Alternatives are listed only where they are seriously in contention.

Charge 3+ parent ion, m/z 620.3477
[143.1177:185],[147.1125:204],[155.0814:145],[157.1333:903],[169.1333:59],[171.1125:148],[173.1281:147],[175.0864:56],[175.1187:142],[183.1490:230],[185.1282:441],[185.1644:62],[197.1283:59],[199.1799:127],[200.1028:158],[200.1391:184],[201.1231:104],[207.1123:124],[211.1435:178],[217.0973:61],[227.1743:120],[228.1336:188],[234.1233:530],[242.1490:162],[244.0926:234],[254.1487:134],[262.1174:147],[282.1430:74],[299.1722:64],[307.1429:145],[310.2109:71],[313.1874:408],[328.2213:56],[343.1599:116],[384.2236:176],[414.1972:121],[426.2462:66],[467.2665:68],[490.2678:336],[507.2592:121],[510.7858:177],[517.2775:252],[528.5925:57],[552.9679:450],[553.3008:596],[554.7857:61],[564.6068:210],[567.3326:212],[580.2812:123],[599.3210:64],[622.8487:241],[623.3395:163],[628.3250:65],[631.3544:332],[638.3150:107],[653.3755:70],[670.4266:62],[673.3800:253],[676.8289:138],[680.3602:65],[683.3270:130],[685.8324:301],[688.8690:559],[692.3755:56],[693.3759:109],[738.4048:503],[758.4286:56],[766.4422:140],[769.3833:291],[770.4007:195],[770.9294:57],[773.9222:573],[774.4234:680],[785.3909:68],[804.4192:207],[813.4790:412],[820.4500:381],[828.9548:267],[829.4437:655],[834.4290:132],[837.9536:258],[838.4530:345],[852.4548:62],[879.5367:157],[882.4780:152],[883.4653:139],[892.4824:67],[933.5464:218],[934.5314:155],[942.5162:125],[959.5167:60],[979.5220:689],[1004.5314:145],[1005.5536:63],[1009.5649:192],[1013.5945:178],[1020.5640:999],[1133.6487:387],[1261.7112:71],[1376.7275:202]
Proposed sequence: ALQAVDQLSLFRPLC(cam)K - 99%
Modified residues: carbamidomethylation on C15
Monoisotopic mass: 1858.0135 Da
Mass error: +4.2 ppm
Explained intensity: 55%
Backbone bonds with an ion: 13 of 15
Source protein: 2-hydroxyacyl-CoA lyase 2 (ILVBL, A1L0T0)
Residues: 159-174
Protein's organism: Homo sapiens
Observed mass: 1858.021 Da
Stretches of unproven order: A1-L2, P13-L14
What each peak is:
143.1177  internal AV-CO
147.1125  y1+
157.1333  a2+
171.1125  internal AV
173.1281  internal LS-CO
183.1490  internal PL-CO
185.1282  b2+
200.1028  internal QA
201.1231  internal LS
211.1435  internal PL
242.1490  internal LQ
244.0926  internal DQ
299.1722  internal QAV
307.1429  y2+
313.1874  b3+
343.1599  internal VDQ
384.2236  b4+
414.1972  internal QAVD
467.2665  y7++
510.7858  y8++
517.2775  y4+
567.3326  y9++
622.8487  y10-NH3++
631.3544  y10++
673.3800  y5+
680.3602  y11-NH3++
688.8690  y11++
738.4048  y12++
773.9222  y13++
774.4234  y13++ isotope
820.4500  y6+
828.9548  y14-H2O++
829.4437  y14-NH3++
837.9536  y14++
838.4530  y14++ isotope
1020.5640  y8+
1133.6487  y9+
1261.7112  y10+
1376.7275  y11+

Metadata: Sample source (organism): Homo sapiens. Sample conditions: strain: NB4; material: cells; medium: RPMI-1640; method: label-free nanoLC-MS/MS, Q Exactive, Top10 HCD. Ions fragmented via HCD.